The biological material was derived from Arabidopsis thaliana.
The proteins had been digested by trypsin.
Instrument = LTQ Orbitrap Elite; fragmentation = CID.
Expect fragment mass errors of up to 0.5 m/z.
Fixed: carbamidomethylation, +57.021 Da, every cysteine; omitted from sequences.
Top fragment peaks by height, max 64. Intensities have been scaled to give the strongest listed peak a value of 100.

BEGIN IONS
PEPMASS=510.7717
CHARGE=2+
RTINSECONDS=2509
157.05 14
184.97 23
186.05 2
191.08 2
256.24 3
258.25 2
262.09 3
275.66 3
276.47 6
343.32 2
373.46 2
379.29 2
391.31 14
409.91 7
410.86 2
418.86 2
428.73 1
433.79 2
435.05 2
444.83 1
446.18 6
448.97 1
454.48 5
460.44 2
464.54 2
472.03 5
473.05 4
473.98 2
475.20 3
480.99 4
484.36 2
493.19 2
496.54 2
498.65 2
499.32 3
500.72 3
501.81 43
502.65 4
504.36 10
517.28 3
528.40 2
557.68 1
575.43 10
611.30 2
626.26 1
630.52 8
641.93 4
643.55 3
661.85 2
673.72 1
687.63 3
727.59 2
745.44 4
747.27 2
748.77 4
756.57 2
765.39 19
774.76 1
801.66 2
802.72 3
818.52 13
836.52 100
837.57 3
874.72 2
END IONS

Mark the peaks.
y3 (391.31) | y4 (504.36) | y5 (575.43) | y6 (765.39) | y7 (836.52) | y7^2 (418.86) | b2 (184.97) | b3 (256.24) | b4 (446.18) | b5 (517.28) | b6 (630.52) | b7 (745.44) | y7-H2O (818.52) | b5-H2O (499.32) | a2 (157.05) | prec-H2O^2 (501.81) | y7 13C (837.57)

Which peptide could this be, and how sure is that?
AIAW[Trp->Kynurenin]AIDEK, probability 0.90

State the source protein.
ATP-dependent Clp protease ATP-binding subunit CLPT1, chloroplastic (CLPT1, Q93WL3), residues 170 to 178; number of other genes with the same peptide: 2.

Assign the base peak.
m/z 836.52 corresponds to y7, i.e. the last 7 residues (AWAIDEK), charge 1+.